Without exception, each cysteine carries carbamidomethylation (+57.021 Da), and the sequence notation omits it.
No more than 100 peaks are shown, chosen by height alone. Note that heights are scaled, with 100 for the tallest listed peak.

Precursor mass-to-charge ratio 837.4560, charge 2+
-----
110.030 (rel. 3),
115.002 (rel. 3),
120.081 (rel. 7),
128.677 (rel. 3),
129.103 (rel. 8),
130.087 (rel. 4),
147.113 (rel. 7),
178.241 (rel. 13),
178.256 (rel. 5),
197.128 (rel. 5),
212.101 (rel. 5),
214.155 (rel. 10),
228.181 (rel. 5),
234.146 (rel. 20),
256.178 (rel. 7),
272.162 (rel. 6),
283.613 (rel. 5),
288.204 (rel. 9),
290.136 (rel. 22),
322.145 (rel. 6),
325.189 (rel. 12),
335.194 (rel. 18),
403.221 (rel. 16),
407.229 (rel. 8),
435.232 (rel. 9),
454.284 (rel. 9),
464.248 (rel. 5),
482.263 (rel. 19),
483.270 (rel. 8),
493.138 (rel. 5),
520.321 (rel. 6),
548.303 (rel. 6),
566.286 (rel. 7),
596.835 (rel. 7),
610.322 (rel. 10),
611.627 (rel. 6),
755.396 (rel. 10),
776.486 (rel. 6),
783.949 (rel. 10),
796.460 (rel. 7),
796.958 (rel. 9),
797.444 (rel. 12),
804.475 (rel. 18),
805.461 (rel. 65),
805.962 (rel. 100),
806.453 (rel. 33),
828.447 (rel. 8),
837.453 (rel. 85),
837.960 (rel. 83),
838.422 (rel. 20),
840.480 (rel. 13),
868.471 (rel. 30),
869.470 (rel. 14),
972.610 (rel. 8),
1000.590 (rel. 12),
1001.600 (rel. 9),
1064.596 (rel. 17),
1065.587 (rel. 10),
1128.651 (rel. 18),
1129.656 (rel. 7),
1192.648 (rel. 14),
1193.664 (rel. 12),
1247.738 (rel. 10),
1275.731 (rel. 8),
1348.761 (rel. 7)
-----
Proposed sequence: RVPTPM(ox)GLPVQFTSK
Reliability: 0.99
Mods: oxidation on M6
Molecular formula: C75H124N20O21S
Calculated monoisotopic mass: 1672.8971 Da
Precursor mass error: +0.2 ppm
Protein's organism: Caenorhabditis elegans
Neutral mass: 1672.897 Da
Stretches of unproven order: R1-V2, P3-T4, P5-G7, P9-V10
Fragment assignments:
805.962,precursor-CH4SO++ isotope
805.461,precursor-CH4SO++
806.453,y7+
868.471,b8+
234.146,y2+
482.263,y4+
335.194,y3+
804.475,b8-CH4SO+
1128.651,b11-CH4SO+
1064.596,b10+
869.470,b8+ isotope
1192.648,b11+
840.480,a8+
325.189,internal PVQ
610.322,y5+
755.396,b7+
454.284,b4+
828.447,precursor-H2O++
483.270,y4+ isotope
1275.731,b12-CH4SO+
129.103,y1-H2O+
120.081,F immonium
1129.656,b11-CH4SO+ isotope
596.835,b11++
256.178,b2+
147.113,y1+
464.248,y4-H2O+
228.181,a2+
130.087,y1-NH3+

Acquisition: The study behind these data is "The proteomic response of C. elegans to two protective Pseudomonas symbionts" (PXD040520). The sample originates from Caenorhabditis elegans. Experimental condition: material: whole body; genotype: wild type; treatment: Escherichia coli OP50 (control); time: 12 h post L4 (young adult); medium: peptone-free medium plates. enzyme=trypsin. MS instrument: Orbitrap Fusion Lumos | fragmentation: HCD.